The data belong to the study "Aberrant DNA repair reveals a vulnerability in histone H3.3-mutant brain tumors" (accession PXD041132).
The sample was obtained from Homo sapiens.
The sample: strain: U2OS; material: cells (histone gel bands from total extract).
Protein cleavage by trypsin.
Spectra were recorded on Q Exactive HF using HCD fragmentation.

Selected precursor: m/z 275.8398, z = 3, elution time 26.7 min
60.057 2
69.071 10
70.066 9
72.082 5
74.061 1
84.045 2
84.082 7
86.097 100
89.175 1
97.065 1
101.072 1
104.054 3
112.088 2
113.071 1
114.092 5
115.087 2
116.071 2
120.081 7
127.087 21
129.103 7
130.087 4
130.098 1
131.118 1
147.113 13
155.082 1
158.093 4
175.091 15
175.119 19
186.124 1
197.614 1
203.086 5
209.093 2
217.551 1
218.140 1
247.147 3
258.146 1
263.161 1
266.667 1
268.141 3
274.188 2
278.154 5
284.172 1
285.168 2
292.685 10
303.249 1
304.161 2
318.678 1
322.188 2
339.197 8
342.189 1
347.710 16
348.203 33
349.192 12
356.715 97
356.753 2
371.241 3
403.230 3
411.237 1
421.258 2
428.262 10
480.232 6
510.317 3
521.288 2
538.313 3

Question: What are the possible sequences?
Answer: IQRGPVR
Confidence in the match: good
Alternatives: LQRGPVR - speculative
Leucine and isoleucine cannot be told apart here.

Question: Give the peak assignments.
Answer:
86.097,immonium L/I
356.715,y(6)^2+
348.203,y(6)-NH3^2+
127.087,internal GP-CO
175.119,y(1)
292.685,y(5)^2+
428.262,y(4)
70.066,immonium P
72.082,immonium V
158.093,y(1)-NH3
371.241,y(3)
112.088,immonium R-NH3
285.168,internal QR
84.045,immonium Q-NH3
274.188,y(2)
284.172,y(5)-NH3^2+
342.189,internal QRG
101.072,immonium Q
186.124,y(3)^2+
411.237,y(4)-NH3
155.082,internal GP

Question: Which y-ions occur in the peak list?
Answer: y1, y2, y3, y4, y5 and y6.